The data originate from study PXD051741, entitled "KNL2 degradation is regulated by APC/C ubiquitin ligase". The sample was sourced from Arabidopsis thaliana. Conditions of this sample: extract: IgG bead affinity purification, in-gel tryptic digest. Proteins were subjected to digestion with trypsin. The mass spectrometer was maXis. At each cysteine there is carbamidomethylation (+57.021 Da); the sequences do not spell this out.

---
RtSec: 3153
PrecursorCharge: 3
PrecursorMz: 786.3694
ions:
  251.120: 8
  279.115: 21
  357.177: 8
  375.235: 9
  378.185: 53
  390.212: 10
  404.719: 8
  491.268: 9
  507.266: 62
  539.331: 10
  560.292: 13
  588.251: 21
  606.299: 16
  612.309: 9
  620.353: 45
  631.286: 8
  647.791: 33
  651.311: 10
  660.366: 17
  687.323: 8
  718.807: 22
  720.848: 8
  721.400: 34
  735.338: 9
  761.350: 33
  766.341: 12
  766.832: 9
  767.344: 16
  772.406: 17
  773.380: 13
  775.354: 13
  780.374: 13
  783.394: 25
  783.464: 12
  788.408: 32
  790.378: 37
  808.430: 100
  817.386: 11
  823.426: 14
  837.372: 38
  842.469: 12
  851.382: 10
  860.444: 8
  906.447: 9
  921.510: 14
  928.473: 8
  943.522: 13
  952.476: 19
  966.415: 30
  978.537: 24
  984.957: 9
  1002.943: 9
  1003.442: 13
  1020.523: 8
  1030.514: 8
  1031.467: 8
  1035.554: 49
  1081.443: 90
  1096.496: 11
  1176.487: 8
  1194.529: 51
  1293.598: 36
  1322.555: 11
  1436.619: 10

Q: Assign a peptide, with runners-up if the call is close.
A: FNKPSENGEGDFGGLSTLFANR (90%)

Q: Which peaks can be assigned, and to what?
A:
ion	m/z
y7	808.43
y4	507.27
y10	1035.55
y5	620.35
y6	721.40
y9	978.54
b14++	718.81
b11++	588.25
y8	921.51
b9	1003.44
prec-H2O+++	780.37
b15++	775.35
b15-H2O++	766.34
b7	817.39
b12	1322.56
b3	390.21
b14	1436.62
b15-NH3++	766.83
y7++	404.72

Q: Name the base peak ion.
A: m/z 808.430, ion y7, the last 7 residues (STLFANR), charge 1+.